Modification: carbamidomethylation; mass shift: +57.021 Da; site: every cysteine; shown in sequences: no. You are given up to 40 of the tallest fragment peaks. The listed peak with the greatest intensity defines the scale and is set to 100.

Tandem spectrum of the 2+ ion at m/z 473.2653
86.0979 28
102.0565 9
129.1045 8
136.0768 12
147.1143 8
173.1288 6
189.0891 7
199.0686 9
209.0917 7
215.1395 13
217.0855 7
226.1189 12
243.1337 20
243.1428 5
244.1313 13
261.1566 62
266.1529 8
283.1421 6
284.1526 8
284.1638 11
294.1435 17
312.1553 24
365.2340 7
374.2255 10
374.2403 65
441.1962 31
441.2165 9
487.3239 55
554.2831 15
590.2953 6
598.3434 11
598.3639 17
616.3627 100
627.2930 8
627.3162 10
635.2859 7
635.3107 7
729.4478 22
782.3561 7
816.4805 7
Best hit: ESIEIINK (0.99)
Modified residues: none
Molecular formula: C41H72N10O15
Cleavages seen: 7 of 7
Protein's organism: Homo sapiens
Neutral mass: 944.516 Da
Residues the ladder does not order: none
Peak assignments: Imm-L/I 86.0979; a1 102.0565; y1 147.1143; a2 189.0891; b2-H2O 199.0686; internal-IE-CO 215.1395; b2 217.0855; internal-IE 243.1337; y2-NH3 244.1313; y2 261.1566; b3-H2O 312.1553; y6 2+ 365.2340; y3 374.2403; b4-H2O 441.1962; y4 487.3239; b5-H2O 554.2831; y5-H2O 598.3639; y5 616.3627; y6 729.4478; y7 816.4805

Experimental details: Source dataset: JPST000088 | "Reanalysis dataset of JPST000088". This one is from Homo sapiens. The peptides come from proteins digested with trypsin. Acquired on TripleTOF 5600.